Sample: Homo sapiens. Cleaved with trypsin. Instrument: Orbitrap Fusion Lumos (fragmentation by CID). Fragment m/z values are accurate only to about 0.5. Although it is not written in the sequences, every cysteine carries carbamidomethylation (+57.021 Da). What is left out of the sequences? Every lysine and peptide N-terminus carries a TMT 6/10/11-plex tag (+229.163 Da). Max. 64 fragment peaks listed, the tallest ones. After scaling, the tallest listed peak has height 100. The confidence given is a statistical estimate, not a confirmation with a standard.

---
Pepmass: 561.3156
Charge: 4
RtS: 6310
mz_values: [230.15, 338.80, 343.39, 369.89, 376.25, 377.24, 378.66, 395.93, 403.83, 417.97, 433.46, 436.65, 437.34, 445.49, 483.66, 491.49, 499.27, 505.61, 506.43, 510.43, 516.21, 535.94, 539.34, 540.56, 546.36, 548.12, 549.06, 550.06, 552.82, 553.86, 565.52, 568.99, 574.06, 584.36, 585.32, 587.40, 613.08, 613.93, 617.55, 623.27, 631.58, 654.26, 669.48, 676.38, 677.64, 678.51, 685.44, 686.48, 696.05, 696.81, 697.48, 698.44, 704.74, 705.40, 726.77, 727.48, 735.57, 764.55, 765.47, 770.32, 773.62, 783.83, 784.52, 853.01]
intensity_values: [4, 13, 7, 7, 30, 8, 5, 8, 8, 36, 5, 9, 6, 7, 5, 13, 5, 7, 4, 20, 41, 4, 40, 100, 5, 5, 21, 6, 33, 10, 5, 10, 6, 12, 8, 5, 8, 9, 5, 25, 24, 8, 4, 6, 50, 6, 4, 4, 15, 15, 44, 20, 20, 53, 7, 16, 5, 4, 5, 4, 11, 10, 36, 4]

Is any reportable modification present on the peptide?
No reportable modification.

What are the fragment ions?
| m/z | ion |
|---|---|
| 376.25 | y1+ +K |
| 539.34 | y2+ +Y |
| 676.38 | y3+ +H |
| 338.80 | y3++ |
| 631.58 | y8++ |
| 704.74 | y9++ +F |
| 773.62 | y10++ +H |
| 516.21 | y10+++ |
| 343.39 | b1+ +I |
| 584.36 | b4+ +IAG |
| 697.48 | b5+ +L |
| 417.97 | b6++ +H |
| 491.49 | b7++ +F |
| 549.06 | b8++ +D |
| 613.08 | b9++ +Q |
| 677.64 | b10++ +E |
| 783.83 | b12++ +VN |
| 568.99 | b13+++ +H |
| 696.05 | y9-H2O++ |
| 377.24 | y1+ isotope |
| 698.44 | b5+ isotope |

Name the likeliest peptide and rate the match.
IIAGLHFDQEVNHYK
Confidence in the match: 99%

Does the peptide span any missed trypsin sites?
None were missed.

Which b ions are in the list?
b1, b4, b5, b6, b7, b8, b9, b10, b12 and b13.

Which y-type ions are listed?
y1, y2, y3, y8, y9 and y10.